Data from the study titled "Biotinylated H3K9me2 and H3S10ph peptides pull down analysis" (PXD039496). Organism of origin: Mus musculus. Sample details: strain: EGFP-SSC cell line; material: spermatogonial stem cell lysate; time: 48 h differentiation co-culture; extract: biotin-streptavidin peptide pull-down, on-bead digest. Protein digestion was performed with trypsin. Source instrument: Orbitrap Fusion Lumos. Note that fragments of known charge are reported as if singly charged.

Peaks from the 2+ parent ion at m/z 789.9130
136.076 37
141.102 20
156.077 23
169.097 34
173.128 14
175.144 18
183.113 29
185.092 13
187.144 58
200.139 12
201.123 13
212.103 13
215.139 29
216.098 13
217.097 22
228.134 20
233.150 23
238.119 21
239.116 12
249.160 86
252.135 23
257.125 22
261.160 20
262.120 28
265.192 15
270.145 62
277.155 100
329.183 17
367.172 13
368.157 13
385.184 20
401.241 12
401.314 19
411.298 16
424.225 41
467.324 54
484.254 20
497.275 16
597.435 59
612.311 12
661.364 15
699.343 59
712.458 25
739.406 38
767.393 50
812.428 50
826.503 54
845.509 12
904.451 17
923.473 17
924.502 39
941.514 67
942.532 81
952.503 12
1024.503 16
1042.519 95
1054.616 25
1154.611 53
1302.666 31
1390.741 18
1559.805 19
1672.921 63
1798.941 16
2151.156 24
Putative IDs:
1) YLFLTELSQVQTH | 99%
Theoretical neutral mass: 1577.8090 Da
Intensity explained: 38%
Backbone bonds with an ion: 10 of 12
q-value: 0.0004
Measured neutral mass: 1577.811 Da
Fragment annotation:
  136.076 Y immonium
  156.077 y1
  239.116 y2-H2O
  249.160 a2
  257.125 y2
  277.155 b2
  329.183 internal LSQ
  367.172 y3-H2O
  368.157 y3-NH3
  385.184 y3
  424.225 b3
  484.254 y4
  612.311 y5
  699.343 y6
  739.406 a6
  767.393 b6
  812.428 y7
  1024.503 y9-H2O
  1042.519 y9
  1302.666 y11